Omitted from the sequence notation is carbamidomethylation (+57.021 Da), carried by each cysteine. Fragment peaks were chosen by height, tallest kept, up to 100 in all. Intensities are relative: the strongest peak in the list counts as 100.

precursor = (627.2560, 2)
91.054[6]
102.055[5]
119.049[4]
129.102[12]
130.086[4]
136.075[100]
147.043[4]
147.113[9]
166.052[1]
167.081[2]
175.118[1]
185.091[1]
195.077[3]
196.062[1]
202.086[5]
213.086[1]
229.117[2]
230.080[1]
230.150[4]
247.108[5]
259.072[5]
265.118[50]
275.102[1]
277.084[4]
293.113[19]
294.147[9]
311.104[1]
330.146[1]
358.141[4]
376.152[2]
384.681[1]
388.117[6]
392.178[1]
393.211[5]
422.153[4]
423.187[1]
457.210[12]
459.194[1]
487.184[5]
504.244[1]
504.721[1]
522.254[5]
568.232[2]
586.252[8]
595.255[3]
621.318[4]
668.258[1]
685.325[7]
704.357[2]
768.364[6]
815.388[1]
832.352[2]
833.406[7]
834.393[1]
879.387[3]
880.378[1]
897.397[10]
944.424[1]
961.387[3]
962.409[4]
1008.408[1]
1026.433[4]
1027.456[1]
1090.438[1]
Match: YEEM[+15.9949]VEYM[+15.9949]K (confidence 0.99)
Theoretical neutral mass: 1252.4992 Da
Mass error: -1.4 ppm
Cleavages seen: 8 of 8
Residues the ladder does not order: none
Peak assignments: 102.06: imm(E); 129.10: y(1)-H2O; 130.09: y(1)-NH3; 136.08: imm(Y); 147.11: y(1); 229.12: int. VE; 230.15: y(2)-CH4SO; 247.11: int. M[+15.9949]V; 259.07: int. EM[+15.9949]-H2O; 265.12: a(2); 275.10: b(2)-H2O; 277.08: int. EM[+15.9949]; 293.11: b(2); 294.15: y(2); 311.10: int. YM[+15.9949]; 358.14: int. EM[+15.9949]V-H2O; 376.15: int. EM[+15.9949]V; 392.18: int. VEY; 393.21: y(3)-CH4SO; 422.15: b(3); 457.21: y(3); 522.25: y(4)-CH4SO; 586.25: y(4); 595.26: prec-CH4SO++; 621.32: y(5)-CH4SO; 668.26: b(5); 685.33: y(5); 832.35: y(6); 897.40: y(7)-CH4SO; 961.39: y(7); 1090.44: y(8)

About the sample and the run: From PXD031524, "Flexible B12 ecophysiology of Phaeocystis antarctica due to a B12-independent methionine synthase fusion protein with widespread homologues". The sample is from Phaeocystis antarctica. Protein digestion was performed with trypsin. MS used: Q Exactive.